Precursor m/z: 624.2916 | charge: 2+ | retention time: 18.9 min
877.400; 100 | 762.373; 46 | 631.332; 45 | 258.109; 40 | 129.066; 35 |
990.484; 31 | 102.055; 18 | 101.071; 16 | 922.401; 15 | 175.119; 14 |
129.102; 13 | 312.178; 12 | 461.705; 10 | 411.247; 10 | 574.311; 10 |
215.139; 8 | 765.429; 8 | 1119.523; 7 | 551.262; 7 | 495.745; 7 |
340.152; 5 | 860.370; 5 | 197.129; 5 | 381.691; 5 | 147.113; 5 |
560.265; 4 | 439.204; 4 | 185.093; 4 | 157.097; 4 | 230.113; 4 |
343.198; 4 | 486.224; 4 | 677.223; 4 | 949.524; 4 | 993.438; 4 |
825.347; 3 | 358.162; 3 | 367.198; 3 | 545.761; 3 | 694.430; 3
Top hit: GAEIDMGYVHR
Conf.: 0.90
Not ruled out: n/a
Mods: none
Monoisotopic mass: 1246.5765 Da
Mass error: -6.3 ppm
Bond coverage: 9 of 10
Protein match: Energy conserving hydrogenase A large subunit (ehaO, Q6LX90)
Protein positions: 30-40
Taxon: Methanococcus maripaludis
Observed mass: 1246.569 Da
Fragment ions:
877.40 y7
762.37 y6
631.33 y5
258.11 b3
129.07 b2
990.48 y8
102.06 immonium E
101.07 a2
175.12 y1
312.18 y2
411.25 y3
574.31 y4
1119.52 y9
551.26 y9-H2O^2
495.75 y8^2
340.15 int EID-H2O
860.37 y7-NH3
381.69 y6^2
560.27 y9^2
439.20 y7^2
230.11 a3
486.22 b5
358.16 int EID

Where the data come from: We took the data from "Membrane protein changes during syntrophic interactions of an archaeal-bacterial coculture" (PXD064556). The study's record names Nitratidesulfovibrio vulgaris str. Hildenborough and Methanococcus maripaludis S2. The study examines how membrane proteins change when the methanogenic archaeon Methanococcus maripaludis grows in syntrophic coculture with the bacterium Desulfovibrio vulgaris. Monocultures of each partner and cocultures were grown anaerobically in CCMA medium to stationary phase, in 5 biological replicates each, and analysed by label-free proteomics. The sample: treatment: monoculture; material: whole cells; medium: CCMA medium, anaerobic, 37 °C; time: stationary phase. Peptides were generated by digestion with trypsin. Note that the data were acquired on Orbitrap Exploris 480 with HCD fragmentation.